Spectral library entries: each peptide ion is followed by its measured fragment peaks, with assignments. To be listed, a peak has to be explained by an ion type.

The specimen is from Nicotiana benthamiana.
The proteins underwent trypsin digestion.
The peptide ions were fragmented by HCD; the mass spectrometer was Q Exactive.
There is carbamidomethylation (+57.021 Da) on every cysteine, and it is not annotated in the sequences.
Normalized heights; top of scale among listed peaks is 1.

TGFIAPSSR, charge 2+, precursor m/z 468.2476
157.133, 0.06 (internal-IA-CO)
159.076, 0.14 (b2)
175.119, 0.19 (y1)
185.092, 0.04 (internal-PS)
185.128, 0.03 (internal-IA)
233.165, 0.16 (internal-FI-CO)
261.159, 0.07 (internal-FI)
262.151, 0.04 (y2)
288.133, 0.04 (b3-H2O)
306.144, 0.36 (b3)
318.180, 0.03 (internal-GFI)
349.183, 0.06 (y3)
429.207, 0.08 (y4-NH3)
446.235, 0.68 (y4)
500.244, 0.08 (y5-NH3)
517.272, 1.00 (y5)
630.356, 0.76 (y6)
777.424, 0.15 (y7)
834.448, 0.09 (y8)
Match probability: 0.90

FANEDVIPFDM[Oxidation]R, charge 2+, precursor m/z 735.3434
175.118, 0.06 (y1)
191.118, 0.13 (a2)
219.113, 0.13 (b2)
322.154, 0.17 (y2)
333.155, 0.11 (b3)
359.119, 0.18 (internal-NED)
458.186, 0.08 (internal-NEDV)
462.196, 0.06 (b4)
560.200, 0.05 (b5-NH3)
577.225, 0.10 (b5)
617.303, 0.65 (y5-CH4SO)
676.292, 0.08 (b6)
681.302, 1.00 (y5)
730.388, 0.24 (y6-CH4SO)
794.387, 0.35 (y6)
893.456, 0.16 (y7)
944.484, 0.16 (y8-CH4SO)
1008.483, 0.21 (y8)
1073.528, 0.08 (y9-CH4SO)
1137.517, 0.07 (y9)
1187.570, 0.06 (y10-CH4SO)
1251.564, 0.05 (y10)
Match probability: 0.99

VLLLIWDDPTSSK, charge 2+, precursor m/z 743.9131
159.091, 0.22 (immonium W)
185.164, 0.37 (a2)
199.180, 0.24 (internal-LL-CO)
213.159, 0.87 (b2)
227.174, 0.29 (internal-LL)
286.139, 0.21 (internal-PTS)
326.242, 0.77 (b3)
340.259, 0.15 (internal-LLL)
439.327, 0.26 (b4)
501.265, 0.09 (y5-H2O)
519.276, 0.57 (y5)
634.305, 0.15 (y6)
749.327, 0.28 (y7)
935.406, 1.00 (y8)
1048.491, 0.72 (y9)
1161.566, 0.30 (y10)
1274.670, 0.23 (y11)
Match probability: 0.99